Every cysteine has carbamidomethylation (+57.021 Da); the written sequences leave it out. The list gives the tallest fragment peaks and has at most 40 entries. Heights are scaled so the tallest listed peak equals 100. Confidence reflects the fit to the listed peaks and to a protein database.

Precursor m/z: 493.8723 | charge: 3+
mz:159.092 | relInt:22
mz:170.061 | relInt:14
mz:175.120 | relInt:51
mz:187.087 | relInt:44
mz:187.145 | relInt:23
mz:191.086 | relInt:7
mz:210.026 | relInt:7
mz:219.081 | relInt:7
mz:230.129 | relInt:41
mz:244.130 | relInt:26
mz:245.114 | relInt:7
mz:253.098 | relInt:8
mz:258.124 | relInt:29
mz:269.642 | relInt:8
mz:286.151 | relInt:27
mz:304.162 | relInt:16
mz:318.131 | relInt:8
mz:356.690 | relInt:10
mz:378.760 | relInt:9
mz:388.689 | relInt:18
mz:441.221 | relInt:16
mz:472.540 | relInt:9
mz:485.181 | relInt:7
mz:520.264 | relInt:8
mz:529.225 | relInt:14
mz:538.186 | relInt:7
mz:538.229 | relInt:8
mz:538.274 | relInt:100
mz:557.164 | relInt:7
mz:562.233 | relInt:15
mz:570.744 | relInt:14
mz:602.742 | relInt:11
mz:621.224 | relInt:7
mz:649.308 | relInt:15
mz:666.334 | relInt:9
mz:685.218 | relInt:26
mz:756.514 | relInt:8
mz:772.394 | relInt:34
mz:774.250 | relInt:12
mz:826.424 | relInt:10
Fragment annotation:
175.120: y1
304.162: y2
441.221: y3
538.274: y4
269.642: y4(2+)
666.334: y5
538.229: y9(2+)
258.124: b2
286.151: y2-18
520.264: y4-18
649.308: y5-17
602.742: y10-18(2+)
529.225: b5-18
230.129: a2
472.540: parent-64(3+)
191.086: int M(ox)A-28
219.081: int M(ox)A
159.092: W immonium
Proposed sequence: AWM(ox)AAQDQPHER and an aluminium ion in place of three protons (+23.958 Da), position not fixed by the fragments
Confidence in the match: strong
Organism: Chlamydomonas reinhardtii

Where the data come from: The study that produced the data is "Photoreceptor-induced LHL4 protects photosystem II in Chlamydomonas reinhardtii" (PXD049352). Organism(s): Chlamydomonas reinhardtii. Protease used: trypsin. MS/MS acquired on Orbitrap Exploris 480.